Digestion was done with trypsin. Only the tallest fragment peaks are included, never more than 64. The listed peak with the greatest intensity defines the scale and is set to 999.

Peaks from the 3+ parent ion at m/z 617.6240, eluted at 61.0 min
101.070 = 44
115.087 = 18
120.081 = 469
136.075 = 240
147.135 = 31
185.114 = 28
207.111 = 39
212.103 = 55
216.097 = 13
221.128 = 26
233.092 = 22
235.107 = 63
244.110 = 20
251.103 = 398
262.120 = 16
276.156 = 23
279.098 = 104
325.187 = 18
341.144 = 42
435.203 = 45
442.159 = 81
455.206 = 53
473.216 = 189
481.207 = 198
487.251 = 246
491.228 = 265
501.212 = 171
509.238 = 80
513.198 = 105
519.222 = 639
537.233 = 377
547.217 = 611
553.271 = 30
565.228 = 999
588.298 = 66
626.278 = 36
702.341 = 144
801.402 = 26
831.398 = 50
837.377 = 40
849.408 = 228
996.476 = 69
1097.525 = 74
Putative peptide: DYYALQTFFNTPNEK
How sure: near certain
Modified residues: none | Elemental formula: C86H119N19O27 | Precursor mass error: -1.1 ppm | Explained intensity: 38% | Bonds covered: 11 of 14 | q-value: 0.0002 | Order taken from the database: D1-Y2, P12-N13, E14-K15
Ions assigned: 101.07 is immonium Q; 120.08 is immonium F; 136.08 is immonium Y; 251.10 is a2; 276.16 is y2; 279.10 is b2; 341.14 is internal-PNE; 442.16 is b3; 487.25 is y4; 513.20 is b4; 588.30 is y5; 626.28 is b5; 702.34 is y6; 831.40 is y7-H2O; 837.38 is b7-H2O; 849.41 is y7; 996.48 is y8; 1097.53 is y9